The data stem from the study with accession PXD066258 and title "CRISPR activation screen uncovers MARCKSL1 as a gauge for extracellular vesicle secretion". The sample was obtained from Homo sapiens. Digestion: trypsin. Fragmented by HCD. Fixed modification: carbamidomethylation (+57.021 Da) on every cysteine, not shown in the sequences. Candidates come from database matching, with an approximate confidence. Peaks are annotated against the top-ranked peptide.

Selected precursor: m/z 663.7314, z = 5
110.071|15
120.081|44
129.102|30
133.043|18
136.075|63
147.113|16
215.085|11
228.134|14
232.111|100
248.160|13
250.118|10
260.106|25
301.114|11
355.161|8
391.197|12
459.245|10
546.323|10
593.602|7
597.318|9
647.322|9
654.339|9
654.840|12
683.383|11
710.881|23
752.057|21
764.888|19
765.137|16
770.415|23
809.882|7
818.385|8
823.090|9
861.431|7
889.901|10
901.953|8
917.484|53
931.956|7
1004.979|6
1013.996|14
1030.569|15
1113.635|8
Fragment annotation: 147.113 (y1 +K); 248.160 (y2 +T); 546.323 (y5 +AQV); 683.383 (y6 +H); 770.415 (y7 +S); 917.484 (y8 +F); 459.245 (y8(2+)); 1030.569 (y9 +I); 597.318 (y10(2+) +Y); 654.339 (y11(2+) +N); 710.881 (y12(2+) +L); 260.106 (b2 +CV); 129.102 (y1-18); 889.901 (b15-17(2+)); 133.043 (a1); 232.111 (a2); 228.134 (internal LN); 391.197 (internal LNY); 110.071 (imm(H)); 120.081 (imm(F)); 136.075 (imm(Y)); 654.840 (y11(2+)+i)
Best candidate: CVFALREENKSDMNTVLNYIFSHAQVTK
Certainty: 90%
Calculated mass: 3313.6224 Da | Error: -0.5 ppm | Intensity explained: 74% | Bond coverage: 11 of 27 | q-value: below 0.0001 | Protein match: Acetyl-CoA carboxylase 1 (ACACA, Q13085) | Position in protein: 1009-1036 | Precursor neutral mass: 3313.621 Da